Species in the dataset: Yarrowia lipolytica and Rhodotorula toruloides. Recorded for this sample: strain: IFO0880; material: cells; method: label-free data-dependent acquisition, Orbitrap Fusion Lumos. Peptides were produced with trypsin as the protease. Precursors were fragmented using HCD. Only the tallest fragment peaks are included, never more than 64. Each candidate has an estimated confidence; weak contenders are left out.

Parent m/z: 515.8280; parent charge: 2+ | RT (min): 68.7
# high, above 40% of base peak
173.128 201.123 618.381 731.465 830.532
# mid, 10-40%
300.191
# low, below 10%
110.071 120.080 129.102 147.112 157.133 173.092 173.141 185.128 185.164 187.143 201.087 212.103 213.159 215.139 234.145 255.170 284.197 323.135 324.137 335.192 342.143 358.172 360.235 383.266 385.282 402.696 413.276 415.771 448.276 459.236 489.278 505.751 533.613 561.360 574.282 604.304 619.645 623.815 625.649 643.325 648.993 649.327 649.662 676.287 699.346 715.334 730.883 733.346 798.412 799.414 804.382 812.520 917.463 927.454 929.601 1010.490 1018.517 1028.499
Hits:
1) TVVLGLLTSK, probability 0.99
Modified residues: none; Formula: C47H87N11O14; Calculated mass: 1029.6434 Da; Precursor error: -1.9 ppm; Bonds covered: 9 of 9; Residues the ladder does not order: none
Fragment assignments: 129.102 y1-18; 147.112 y1; 173.128 a2; 185.164 internal VL-28; 187.143 internal LT-28; 201.123 b2; 213.159 internal VL; 215.139 internal LT; 234.145 y2; 284.197 internal LGL; 300.191 b3; 335.192 y3; 383.266 internal VLGL; 385.282 a4; 413.276 b4; 415.771 y8^2; 448.276 y4; 561.360 y5; 618.381 y6; 731.465 y7; 812.520 y8-18; 830.532 y8; 929.601 y9
Likely co-fragmented peptide: IAEFHTLVETLAEDEGRK (4+), giving 185.128 b2; 360.235 y3; 489.278 y4; 604.304 y5; 699.346 b6; 733.346 y6; 804.382 y7; 917.463 y8; 1018.517 y9